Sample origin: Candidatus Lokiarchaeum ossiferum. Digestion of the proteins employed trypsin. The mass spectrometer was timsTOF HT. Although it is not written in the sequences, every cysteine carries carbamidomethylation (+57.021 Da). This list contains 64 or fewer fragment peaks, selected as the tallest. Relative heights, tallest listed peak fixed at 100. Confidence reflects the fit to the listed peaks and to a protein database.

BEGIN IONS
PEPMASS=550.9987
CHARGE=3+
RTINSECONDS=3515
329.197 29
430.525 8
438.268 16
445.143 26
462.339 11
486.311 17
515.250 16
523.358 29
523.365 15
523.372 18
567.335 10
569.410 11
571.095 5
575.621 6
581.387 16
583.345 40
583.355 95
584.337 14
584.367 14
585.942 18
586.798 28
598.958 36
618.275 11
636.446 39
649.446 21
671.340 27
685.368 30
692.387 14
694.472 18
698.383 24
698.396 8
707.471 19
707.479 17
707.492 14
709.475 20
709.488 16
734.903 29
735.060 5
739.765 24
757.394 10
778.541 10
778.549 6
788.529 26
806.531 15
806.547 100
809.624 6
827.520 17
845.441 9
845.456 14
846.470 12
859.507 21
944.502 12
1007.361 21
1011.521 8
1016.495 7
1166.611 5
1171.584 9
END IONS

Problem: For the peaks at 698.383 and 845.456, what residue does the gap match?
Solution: Measured gap 147.073 versus residue mass 147.068: a match to phenylalanine (F).

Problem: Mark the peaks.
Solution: b5 at 523.358, y5 at 583.355, b6 at 636.446, y6 at 698.383, b7 at 707.479, a8 at 778.549, b8-H2O at 788.529, b8 at 806.547, y7 at 845.456

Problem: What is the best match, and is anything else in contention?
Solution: KPIAIIAVFDPITPR 0.99